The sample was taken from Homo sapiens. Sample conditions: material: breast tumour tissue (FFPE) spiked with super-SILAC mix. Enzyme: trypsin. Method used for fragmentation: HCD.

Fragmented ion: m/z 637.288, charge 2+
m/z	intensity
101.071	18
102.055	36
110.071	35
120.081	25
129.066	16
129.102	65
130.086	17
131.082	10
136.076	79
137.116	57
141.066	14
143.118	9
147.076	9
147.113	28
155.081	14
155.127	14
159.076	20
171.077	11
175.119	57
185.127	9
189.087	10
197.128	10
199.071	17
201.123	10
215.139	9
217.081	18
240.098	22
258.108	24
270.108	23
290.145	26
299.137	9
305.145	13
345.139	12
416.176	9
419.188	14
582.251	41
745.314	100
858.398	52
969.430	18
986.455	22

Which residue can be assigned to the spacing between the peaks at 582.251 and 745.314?
The match is tyrosine (Y): gap 163.063, residue mass 163.063.

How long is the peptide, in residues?
It contains 10 residues.

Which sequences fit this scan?
ASEQIYYEN(+0.98)R
Chance of being right: 99%

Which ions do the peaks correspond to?
101.071 = Q immonium | 102.055 = E immonium | 131.082 = a2 | 136.076 = Y immonium | 141.066 = b2-H2O | 159.076 = b2 | 175.119 = y1 | 189.087 = SE-CO internal | 199.071 = SE-H2O internal | 217.081 = SE internal | 240.098 = EQ-H2O internal | 258.108 = EQ internal | 270.108 = b3-H2O | 290.145 = y2 | 345.139 = SEQ internal | 416.176 = b4 | 419.188 = y3 | 582.251 = y4 | 745.314 = y5 | 858.398 = y6 | 969.430 = y7-NH3 | 986.455 = y7

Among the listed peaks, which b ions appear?
b2 and b4.

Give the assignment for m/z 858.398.
Assignment for m/z 858.398: y6, i.e. the last 6 residues (IYYENR), charge 1+.

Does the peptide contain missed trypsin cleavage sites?
The peptide contains none.

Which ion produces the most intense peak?
You are looking at y5 at m/z 745.314, which corresponds to the last 5 residues (YYENR), charge 1+.